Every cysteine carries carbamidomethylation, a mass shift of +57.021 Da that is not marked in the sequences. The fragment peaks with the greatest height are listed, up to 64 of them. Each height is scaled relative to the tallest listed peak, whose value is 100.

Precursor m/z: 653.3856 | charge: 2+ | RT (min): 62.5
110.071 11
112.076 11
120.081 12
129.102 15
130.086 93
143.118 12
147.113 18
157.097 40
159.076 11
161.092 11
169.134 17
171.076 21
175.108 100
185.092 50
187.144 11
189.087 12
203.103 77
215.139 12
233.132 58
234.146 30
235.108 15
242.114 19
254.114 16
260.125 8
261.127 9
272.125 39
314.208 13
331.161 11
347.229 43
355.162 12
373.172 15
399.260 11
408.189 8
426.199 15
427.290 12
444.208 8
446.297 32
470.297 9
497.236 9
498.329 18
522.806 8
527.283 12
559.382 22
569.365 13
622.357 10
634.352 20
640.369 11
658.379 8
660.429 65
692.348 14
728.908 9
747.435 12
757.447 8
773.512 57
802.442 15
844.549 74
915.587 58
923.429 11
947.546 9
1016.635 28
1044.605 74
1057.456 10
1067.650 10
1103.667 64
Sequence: TTSTAAITLVLSK [firm, 99%]
Modified residues: none
Theoretical neutral mass: 1304.7551 Da
Precursor error: +1.2 ppm
Backbone bonds with an ion: 11 of 12
Order not shown by the fragments: none
Peak labels: 175.108 = a(2); 130.086 = y(1)-NH3; 203.103 = b(2); 844.549 = y(8); 660.429 = y(6); 1103.667 = y(11); 915.587 = y(9); 773.512 = y(7); 185.092 = b(2)-H2O; 347.229 = y(3); 272.125 = b(3)-H2O; 446.297 = y(4); 234.146 = y(2); 1016.635 = y(10); 559.382 = y(5); 171.076 = int TS-H2O; 242.114 = int STA-H2O; 147.113 = y(1); 129.102 = y(1)-H2O; 373.172 = b(4)-H2O; 314.208 = int TLV; 189.087 = int TS; 215.139 = int IT; 427.290 = int ITLV; 331.161 = int STAA; 399.260 = int AITL; 161.092 = int TS-CO; 187.144 = int IT-CO; 444.208 = b(5)-H2O; 260.125 = int STA
Probable second peptide in the scan: M[+15.9949]IPSLISASTLR (2+, m/z 652.87): 261.127 = b(2); 634.352 = y(6); 747.435 = y(7); 947.546 = y(9); 1044.605 = y(10)

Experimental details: Enzymatic digestion was performed using trypsin. Acquired on Orbitrap Exploris 480 with HCD.